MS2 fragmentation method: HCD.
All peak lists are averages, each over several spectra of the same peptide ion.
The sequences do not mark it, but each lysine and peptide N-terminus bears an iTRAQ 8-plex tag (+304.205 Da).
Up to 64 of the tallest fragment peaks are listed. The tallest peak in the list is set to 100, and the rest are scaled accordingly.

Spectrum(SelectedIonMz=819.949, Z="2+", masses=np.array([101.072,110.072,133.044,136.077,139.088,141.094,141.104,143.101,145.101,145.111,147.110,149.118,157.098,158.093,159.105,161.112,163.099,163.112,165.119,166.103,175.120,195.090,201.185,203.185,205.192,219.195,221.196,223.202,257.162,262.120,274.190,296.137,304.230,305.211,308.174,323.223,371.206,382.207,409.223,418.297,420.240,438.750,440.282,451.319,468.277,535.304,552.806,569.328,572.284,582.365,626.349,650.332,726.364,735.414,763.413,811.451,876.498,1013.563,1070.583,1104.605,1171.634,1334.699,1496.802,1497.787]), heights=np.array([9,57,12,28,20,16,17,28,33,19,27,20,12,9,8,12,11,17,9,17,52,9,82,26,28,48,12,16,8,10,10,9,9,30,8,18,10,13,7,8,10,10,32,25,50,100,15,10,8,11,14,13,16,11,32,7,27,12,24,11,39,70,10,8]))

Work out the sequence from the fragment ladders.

At charge 2+, a precursor m/z of 819.949 gives a neutral mass of 1637.883 Da.

Beginning at water plus a proton (19.018), read the y ions from the C-terminus:
y1 175.120: +156.102 = R
y2 274.190: +99.070 = V
y4 535.304: +261.114 = perhaps F + N (order unknown)
y5 650.332: +115.028 = D
y? 1013.563: +363.231 = an unread stretch
y? 1070.583: +57.020 = G
y? 1171.634: +101.051 = T
Intact peptide (MH+) less the final y ion: 467.26 = Y with the terminal +304.21

Beginning at a proton (1.007), read the b ions from the N-terminus:
b1 468.277: +467.270 = Y with the terminal +304.21
b2 569.328: +101.051 = T
b3 626.349: +57.021 = G
b4 763.413: +137.064 = H
b5 876.498: +113.085 = L/I
b7 1104.605: +228.107 = perhaps D + L/I, or E + V, or M + P (order unknown)

Given the precursor mass, the b ion at 876.498 and the y ion at 650.332 break bonds that are 113.07 apart: L/I

Result: YTGHLLD<gap 261.114>VR, incomplete where a mass is shown. Mass does not tell L from I, so L stands for either.

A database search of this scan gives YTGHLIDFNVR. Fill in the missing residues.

261.114: FN, 261.111 by calculation
Calculated mass 1637.883 Da; observed 1637.883 Da.

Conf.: 0.99
Peaks accounted for: 110.072: Imm-H, 136.077: Imm-Y, 158.093: y1-NH3+, 175.120: y1+, 195.090: int(GH), 257.162: y2-NH3+, 262.120: int(FN), 274.190: y2+, 296.137: int(TGH), 305.211: intact tag, 308.174: int(GHL), 371.206: y3-NH3+, 382.207: y6++, 409.223: int(TGHL), 438.750: b5++, 440.282: a1+, 468.277: b1+, 535.304: y4+, 552.806: b7++, 569.328: b2+, 626.349: b3+, 650.332: y5+, 735.414: a4+, 763.413: b4+, 811.451: precursor-NH3++, 876.498: b5+, 1013.563: y8+, 1070.583: y9+, 1104.605: b7+, 1171.634: y10+